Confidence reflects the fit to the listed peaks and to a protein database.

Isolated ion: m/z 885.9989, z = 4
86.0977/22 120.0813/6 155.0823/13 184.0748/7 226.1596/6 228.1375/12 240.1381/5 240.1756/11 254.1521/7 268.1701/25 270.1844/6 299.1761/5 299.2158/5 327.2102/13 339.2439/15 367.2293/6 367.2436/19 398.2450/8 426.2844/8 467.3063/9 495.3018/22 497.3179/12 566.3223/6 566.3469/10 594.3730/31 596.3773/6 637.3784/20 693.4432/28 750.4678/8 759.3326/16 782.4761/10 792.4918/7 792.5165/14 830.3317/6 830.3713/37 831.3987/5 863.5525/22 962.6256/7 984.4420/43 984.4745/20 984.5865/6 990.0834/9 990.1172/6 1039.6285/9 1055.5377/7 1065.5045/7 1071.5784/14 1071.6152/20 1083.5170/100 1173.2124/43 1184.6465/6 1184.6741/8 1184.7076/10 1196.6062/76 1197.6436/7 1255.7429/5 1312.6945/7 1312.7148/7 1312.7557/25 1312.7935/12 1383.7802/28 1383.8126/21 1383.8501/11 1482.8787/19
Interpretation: KEGEEADAPGVIPGIVGAVVVAVAGAISSFIAYQKK
Confidence in the match: 0.60
Also possible: another sequence or form, 0.40
Neutral mass: 3539.966 Da
Peak annotations: Imm-L/I at 86.0977; Imm-F at 120.0813; b2-H2O at 240.1381; y4 at 566.3223; y5 at 637.3784; y6 at 750.4678; b7 at 759.3326; y24 3+ at 782.4761; b8 at 830.3713; b10 at 984.4420; y20 2+ at 990.0834; y21 2+ at 1039.6285; b11-H2O at 1065.5045; y9 at 1071.5784; b11 at 1083.5170; y24 2+ at 1173.2124; y10 at 1184.6741; b12 at 1196.6062; y12 at 1312.7148; y13 at 1383.7802

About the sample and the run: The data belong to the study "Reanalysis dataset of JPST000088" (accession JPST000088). The sample was taken from Homo sapiens. For digestion, trypsin was used. Acquisition was done on TripleTOF 5600.